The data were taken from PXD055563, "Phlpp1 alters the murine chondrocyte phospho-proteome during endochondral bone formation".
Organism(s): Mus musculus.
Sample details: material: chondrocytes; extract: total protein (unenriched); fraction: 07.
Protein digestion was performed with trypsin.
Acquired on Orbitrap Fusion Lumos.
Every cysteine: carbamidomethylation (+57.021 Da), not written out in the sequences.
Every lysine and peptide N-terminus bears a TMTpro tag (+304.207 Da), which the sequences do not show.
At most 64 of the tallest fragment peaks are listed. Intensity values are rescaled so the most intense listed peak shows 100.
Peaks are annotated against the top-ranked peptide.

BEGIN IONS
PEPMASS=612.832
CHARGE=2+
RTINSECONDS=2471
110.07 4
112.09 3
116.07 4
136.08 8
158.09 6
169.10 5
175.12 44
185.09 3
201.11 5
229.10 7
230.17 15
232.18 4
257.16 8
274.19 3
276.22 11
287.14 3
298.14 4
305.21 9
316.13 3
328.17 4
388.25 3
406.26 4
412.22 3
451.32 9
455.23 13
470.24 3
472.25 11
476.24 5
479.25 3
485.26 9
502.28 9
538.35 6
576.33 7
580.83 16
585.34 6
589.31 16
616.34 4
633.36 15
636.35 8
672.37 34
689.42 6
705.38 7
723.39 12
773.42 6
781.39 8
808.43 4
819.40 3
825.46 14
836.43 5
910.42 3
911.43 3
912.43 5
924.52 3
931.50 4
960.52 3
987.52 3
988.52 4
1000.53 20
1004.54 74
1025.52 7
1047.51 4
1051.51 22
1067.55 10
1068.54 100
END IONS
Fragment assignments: immonium R-NH3 at 112.09, y1-NH3 at 158.09, y1 at 175.12, y2-NH3 at 257.16, y2 at 274.19, intact tag at 305.21, b1 at 406.26, y4-NH3 at 485.26, y4 at 502.28, y5 at 589.31, b3 at 636.35, b4-H2O at 705.38, b4 at 723.39, y7 at 819.40
Leading candidate: TTESPMVR, 99%
PTMs: only the fixed ones
Chemical formula: C45[13C]7H90N12[15N]2O17S
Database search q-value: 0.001
Neutral mass: 1223.649 Da
Order not fixed by the main ion series: T2-E3, P5-M6